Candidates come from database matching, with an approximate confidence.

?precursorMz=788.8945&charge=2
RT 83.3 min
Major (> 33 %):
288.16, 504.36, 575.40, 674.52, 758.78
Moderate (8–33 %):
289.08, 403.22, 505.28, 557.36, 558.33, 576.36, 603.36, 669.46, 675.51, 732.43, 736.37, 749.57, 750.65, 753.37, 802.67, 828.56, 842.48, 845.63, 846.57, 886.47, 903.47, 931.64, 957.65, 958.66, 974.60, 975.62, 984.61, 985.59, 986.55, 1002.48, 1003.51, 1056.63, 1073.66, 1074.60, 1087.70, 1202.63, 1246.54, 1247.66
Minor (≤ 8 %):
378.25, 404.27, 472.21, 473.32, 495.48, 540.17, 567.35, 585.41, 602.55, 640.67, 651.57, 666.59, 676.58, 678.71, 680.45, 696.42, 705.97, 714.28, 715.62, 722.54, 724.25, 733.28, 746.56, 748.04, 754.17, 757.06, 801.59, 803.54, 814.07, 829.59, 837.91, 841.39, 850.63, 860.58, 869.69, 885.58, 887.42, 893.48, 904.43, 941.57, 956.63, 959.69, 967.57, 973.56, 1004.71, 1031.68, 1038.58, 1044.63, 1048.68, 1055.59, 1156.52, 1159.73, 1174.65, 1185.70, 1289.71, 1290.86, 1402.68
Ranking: {"SSAEDLEK[Carbamyl]VATDLR": "fairly confident"}
Mods: carbamylation on K8 | Chemical formula: C64H109N19O27 | Monoisotopic mass: 1575.7740 Da | Explained intensity: 62% | Measured neutral mass: 1575.774 Da | Order not shown by the fragments: S1-E4, L13-R14
Marked peaks: 288.16 y2, 403.22 y3, 504.36 y4, 575.40 y5, 674.52 y6, 845.63 y7, 974.60 y8, 1087.70 y9, 1202.63 y10, 603.36 b6, 732.43 b7, 903.47 b8, 1002.48 b9, 1073.66 b10, 1174.65 b11, 1289.71 b12, 557.36 y5-H2O, 828.56 y7-NH3, 956.63 y8-H2O, 957.65 y8-NH3, 1185.70 y10-NH3, 472.21 b5-H2O, 585.41 b6-H2O, 714.28 b7-H2O, 885.58 b8-H2O, 886.47 b8-NH3, 984.61 b9-H2O, 985.59 b9-NH3, 1055.59 b10-H2O, 1056.63 b10-NH3, 1156.52 b11-H2O, 404.27 y3+i, 505.28 y4+i, 576.36 y5+i, 675.51 y6+i, 733.28 b7+i, 829.59 y7-NH3+i, 846.57 y7+i, 887.42 b8-NH3+i, 904.43 b8+i, 958.66 y8-NH3+i, 975.62 y8+i, 986.55 b9-NH3+i, 1074.60 b10+i

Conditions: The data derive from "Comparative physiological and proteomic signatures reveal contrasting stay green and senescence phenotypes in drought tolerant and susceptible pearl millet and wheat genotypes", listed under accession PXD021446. Organisms in this study: Triticum aestivum and [Pennisetum] glaucum subsp. monodii. SDS/phenol protein extraction, SDS-PAGE pre-fractionation, in-gel trypsin digestion; 1 µg peptides on EASY-Spray C18 50 cm column, 90 min gradient, nESI-MS/MS on LTQ Orbitrap Elite, top-20 CID data-dependent acquisition; NSAF label-free quantification. Sample details: extract: total protein, SDS-PAGE pre-fractionated, in-gel tryptic digest. The digesting enzyme was trypsin. Tandem mass spectra were obtained on LTQ Orbitrap Elite by means of CID fragmentation. Fragment masses are of low resolution, good to about 0.5 m/z.